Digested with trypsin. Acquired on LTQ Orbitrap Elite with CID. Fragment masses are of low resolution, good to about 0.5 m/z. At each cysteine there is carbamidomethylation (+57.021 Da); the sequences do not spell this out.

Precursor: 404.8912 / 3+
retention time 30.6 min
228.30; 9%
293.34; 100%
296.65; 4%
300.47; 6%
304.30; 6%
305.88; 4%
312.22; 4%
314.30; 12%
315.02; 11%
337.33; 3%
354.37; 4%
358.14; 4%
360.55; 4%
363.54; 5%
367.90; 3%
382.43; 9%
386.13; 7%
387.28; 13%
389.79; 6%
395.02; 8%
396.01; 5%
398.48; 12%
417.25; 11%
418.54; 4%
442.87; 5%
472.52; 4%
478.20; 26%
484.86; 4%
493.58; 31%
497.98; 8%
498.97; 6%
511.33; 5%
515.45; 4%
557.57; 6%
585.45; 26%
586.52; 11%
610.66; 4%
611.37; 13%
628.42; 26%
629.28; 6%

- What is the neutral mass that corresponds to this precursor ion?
  Neutral mass: 1211.652 Da; formula: (m/z − 1.00728) × 3.

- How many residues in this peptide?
  It has 11 residues.

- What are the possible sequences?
  VKPSSEPAIER
Probability: 0.99

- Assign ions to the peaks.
  228.30 b2, 293.34 y5^2+, 304.30 y2, 315.02 b6^2+, 417.25 y3, 493.58 y9^2+, 557.57 y10^2+, 585.45 y5, 586.52 y5 M+1, 611.37 b6-17, 628.42 b6, 629.28 b6 M+1

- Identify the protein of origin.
  Phosvitin (A0A8K9ULK4), residues 1020 to 1030 (not unique: other genes encoding it, 17).

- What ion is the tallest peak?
  Identity of m/z 293.34: y5^2+ - the last 5 residues (PAIER), charge 2+.

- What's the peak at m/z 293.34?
  m/z 293.34 = y5^2+; the last 5 residues (PAIER), charge 2+.

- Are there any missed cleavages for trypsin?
  No missed cleavages.